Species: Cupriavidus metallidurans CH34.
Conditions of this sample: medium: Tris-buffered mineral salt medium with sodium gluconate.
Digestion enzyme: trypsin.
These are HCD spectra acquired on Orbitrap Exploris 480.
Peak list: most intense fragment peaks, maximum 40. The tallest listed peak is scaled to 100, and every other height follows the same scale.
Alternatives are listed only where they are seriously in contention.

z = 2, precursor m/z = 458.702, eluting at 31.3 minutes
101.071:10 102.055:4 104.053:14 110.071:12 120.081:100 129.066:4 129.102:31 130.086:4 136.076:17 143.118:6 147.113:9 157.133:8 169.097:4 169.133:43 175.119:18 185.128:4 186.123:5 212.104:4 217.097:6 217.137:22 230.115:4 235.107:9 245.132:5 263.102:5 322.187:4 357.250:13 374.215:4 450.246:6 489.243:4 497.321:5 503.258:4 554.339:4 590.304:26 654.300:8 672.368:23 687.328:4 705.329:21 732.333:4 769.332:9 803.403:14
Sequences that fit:
1. FDGM(ox)QFR (prob. 99%)
Modifications: oxidation on M4
Formula: C40H57N11O12S
Calculated monoisotopic mass: 915.3909 Da
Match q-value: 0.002
Peak assignments:
101.071,immonium Q
104.053,immonium M
120.081,immonium F
175.119,y1
235.107,a2
263.102,b2
322.187,y2
450.246,y3
590.304,y5-CH4SO
654.300,y5
705.329,y6-CH4SO
769.332,y6